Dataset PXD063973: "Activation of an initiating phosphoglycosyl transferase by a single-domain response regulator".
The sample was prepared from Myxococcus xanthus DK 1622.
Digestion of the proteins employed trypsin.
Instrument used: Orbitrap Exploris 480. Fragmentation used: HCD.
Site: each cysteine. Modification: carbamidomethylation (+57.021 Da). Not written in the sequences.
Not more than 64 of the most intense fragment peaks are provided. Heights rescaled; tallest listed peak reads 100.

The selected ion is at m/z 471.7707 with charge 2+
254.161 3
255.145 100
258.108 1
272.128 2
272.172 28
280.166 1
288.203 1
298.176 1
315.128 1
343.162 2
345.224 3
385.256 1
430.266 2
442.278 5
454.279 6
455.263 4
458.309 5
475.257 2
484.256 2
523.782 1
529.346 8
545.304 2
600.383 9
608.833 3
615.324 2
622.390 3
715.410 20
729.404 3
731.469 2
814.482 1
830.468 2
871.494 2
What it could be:
1. AGVDAALVAR | 99%
PTMs: none
Mass error: -2.7 ppm
Intensity explained: 22%
Cleavages seen: 7 of 9
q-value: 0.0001
Order taken from the database: V8-R10
Fragment matches:
258.108  int. DAA
343.162  b4
345.224  y3
458.309  y4
529.346  y5
600.383  y6
715.410  y7
814.482  y8
871.494  y9